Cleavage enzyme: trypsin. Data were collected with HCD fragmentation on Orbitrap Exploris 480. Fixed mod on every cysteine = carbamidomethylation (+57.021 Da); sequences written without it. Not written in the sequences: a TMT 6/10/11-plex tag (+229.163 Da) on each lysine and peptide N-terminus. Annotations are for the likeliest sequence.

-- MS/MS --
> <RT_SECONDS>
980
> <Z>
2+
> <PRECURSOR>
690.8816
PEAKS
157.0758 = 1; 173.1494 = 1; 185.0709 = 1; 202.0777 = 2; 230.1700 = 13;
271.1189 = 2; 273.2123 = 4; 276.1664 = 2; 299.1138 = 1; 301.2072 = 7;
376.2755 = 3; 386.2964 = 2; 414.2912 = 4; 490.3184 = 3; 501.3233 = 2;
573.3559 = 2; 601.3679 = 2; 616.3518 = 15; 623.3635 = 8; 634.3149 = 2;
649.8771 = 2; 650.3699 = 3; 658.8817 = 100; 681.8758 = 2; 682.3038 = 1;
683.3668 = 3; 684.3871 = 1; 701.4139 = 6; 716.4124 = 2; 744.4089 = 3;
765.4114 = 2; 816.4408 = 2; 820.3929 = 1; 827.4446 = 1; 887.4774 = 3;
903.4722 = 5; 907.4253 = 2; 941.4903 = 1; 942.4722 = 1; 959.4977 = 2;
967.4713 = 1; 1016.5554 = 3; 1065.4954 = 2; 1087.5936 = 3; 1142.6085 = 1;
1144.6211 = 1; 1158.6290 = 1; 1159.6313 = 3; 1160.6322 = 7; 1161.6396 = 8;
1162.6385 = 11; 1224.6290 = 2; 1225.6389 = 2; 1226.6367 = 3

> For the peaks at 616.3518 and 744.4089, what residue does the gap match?
A gap of 128.0571 fits glutamine (Q), residue mass 128.0586.

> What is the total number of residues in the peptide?
Residue count: 8.

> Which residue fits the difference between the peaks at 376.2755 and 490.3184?
The two peaks differ by 114.0429; this matches asparagine (N), residue mass 114.0429.

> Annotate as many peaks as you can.
m/z 376.2755: y1
m/z 490.3184: y2
m/z 765.4114: y4
m/z 967.4713: y6
m/z 301.2072: b1
m/z 414.2912: b2
m/z 501.3233: b3
m/z 616.3518: b4
m/z 744.4089: b5
m/z 573.3559: y3-CH4SO
m/z 701.4139: y4-CH4SO
m/z 816.4408: y5-CH4SO
m/z 903.4722: y6-CH4SO
m/z 1016.5554: y7-CH4SO
m/z 827.4446: b6-CH4SO
m/z 941.4903: b7-CH4SO
m/z 273.2123: a1
m/z 386.2964: a2
m/z 716.4124: a5
m/z 658.8817: p-CH4SO++
m/z 681.8758: p-H2O++
m/z 230.1700: whole tag

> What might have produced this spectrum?
ALSDQM[Oxidation]NK (confidence 99%)

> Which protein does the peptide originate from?
Ferritin (EG352_05005, A0A1Z3W1B4, Chryseobacterium indologenes), residues 13 to 20 (not unique: other genes encoding it, 5).

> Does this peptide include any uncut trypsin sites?
Zero.